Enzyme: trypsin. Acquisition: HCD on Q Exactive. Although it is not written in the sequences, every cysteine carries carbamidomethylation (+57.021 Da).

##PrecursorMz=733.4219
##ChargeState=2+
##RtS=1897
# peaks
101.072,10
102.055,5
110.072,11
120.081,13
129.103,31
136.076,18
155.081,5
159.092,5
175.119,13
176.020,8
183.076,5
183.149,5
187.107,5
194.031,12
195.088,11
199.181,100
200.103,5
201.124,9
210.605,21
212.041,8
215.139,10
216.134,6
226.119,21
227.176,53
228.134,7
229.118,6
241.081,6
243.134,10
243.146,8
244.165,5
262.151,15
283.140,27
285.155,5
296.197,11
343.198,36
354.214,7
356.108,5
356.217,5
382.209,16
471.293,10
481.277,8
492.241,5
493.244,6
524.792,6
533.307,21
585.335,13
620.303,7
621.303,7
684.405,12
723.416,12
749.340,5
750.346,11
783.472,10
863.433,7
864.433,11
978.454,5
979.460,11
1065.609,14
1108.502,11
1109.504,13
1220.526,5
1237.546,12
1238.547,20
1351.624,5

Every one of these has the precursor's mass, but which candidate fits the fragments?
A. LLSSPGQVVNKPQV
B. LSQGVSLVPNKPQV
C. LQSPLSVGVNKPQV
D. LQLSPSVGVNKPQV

Answer: A (LLSSPGQVVNKPQV).

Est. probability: 99%
Fragment annotation: 343.198: y3 | 471.293: y4 | 585.335: y5 | 684.405: y6 | 783.472: y7 | 1065.609: y10 | 533.307: y10^2 | 227.176: b2 | 228.134: y2-18 | 229.118: y2-17 | 524.792: y10-17^2 | 296.197: b3-18 | 199.181: a2 | 283.140: internal PGQ | 285.155: internal GQV | 354.214: internal KPQ | 382.209: internal PGQV | 481.277: internal PGQVV | 101.072: imm(Q)